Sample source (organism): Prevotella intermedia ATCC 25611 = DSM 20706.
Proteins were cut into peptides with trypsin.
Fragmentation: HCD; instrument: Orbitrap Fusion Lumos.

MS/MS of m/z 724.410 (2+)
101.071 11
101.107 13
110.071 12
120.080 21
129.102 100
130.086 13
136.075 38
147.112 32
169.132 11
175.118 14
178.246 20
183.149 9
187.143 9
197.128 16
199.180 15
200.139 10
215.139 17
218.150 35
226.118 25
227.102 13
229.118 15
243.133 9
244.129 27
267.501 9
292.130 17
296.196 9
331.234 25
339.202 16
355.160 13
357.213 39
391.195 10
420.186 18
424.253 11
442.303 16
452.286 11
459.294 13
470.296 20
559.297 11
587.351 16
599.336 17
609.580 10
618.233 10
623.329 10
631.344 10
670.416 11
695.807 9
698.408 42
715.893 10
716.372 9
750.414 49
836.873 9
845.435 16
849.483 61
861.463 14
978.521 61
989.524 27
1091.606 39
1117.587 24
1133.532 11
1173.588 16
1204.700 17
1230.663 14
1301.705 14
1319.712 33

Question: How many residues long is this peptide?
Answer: 12 residues long.

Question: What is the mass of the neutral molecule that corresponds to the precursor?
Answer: Result 1446.805 Da; calc: (m/z − 1.00728) × 2.

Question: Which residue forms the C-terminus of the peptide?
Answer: Lysine [K].

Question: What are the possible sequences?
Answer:
1) KDLLEVYQQIAK, confident

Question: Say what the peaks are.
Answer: 147.112 (y1) | 218.150 (y2) | 331.234 (y3) | 459.294 (y4) | 587.351 (y5) | 750.414 (y6) | 849.483 (y7) | 978.521 (y8) | 1091.606 (y9) | 1204.700 (y10) | 1319.712 (y11) | 244.129 (b2) | 357.213 (b3) | 470.296 (b4) | 599.336 (b5) | 698.408 (b6) | 861.463 (b7) | 989.524 (b8) | 1117.587 (b9) | 559.297 (b9²⁺) | 1230.663 (b10) | 1301.705 (b11) | 129.102 (y1-H2O) | 130.086 (y1-NH3) | 200.139 (y2-H2O) | 226.118 (b2-H2O) | 227.102 (b2-NH3) | 339.202 (b3-H2O) | 452.286 (b4-H2O) | 101.107 (a1) | 442.303 (a4) | 670.416 (a6) | 715.893 (precursor-NH3²⁺) | 215.139 (internal LE-CO) | 229.118 (internal DL) | 243.133 (internal LE) | 292.130 (internal YQ) | 391.195 (internal VYQ) | 420.186 (internal YQQ) | 101.071 (immonium Q) | 136.075 (immonium Y)